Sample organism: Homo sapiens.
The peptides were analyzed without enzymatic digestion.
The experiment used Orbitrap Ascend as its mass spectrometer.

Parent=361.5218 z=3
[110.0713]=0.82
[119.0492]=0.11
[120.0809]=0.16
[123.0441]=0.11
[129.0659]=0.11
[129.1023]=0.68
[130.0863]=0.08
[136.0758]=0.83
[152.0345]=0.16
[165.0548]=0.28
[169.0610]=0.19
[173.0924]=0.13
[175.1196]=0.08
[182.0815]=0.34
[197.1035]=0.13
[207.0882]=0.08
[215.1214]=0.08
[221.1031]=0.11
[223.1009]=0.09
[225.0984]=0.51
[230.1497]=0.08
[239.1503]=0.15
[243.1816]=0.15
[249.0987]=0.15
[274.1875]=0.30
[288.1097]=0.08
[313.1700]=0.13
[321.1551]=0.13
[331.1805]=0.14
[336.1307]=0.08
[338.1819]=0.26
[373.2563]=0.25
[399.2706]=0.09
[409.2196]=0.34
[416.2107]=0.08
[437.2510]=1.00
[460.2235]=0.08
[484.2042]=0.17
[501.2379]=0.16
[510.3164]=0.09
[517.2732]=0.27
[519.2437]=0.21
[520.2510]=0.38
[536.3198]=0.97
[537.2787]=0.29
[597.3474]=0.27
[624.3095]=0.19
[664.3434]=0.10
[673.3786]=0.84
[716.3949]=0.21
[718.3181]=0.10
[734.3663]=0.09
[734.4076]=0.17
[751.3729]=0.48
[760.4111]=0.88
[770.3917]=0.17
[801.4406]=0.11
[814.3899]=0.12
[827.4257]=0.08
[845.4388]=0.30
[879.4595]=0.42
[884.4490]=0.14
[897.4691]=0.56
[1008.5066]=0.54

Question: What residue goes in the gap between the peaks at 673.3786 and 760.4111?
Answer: The separation is 87.0325, consistent with serine (S) at residue mass 87.0320.

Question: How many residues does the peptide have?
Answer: 9 amino acid residues.

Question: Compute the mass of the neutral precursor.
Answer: Subtract 1.00728 from the m/z and multiply the result by 3: 1081.544 Da.

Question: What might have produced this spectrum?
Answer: GQHSHVVRY
ID confidence: 99%

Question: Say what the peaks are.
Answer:
imm(H)	110.0713
imm(Y)	136.0758
b2-NH3+	169.0610
y1+	182.0815
internal HS-CO	197.1035
internal HS-H2O	207.0882
internal HS	225.0984
y2-NH3+	321.1551
y2+	338.1819
y3+	437.2510
y4+	536.3198
y5+	673.3786
y6+	760.4111
y7-H2O+	879.4595
b8-NH3+	884.4490
y7+	897.4691
y8-NH3+	1008.5066
Another precursor seems to contribute: KAMESQRAY (3+), giving b3+ 331.1805, y3+ 409.2196, b4+ 460.2235, y4+ 537.2787, y5+ 624.3095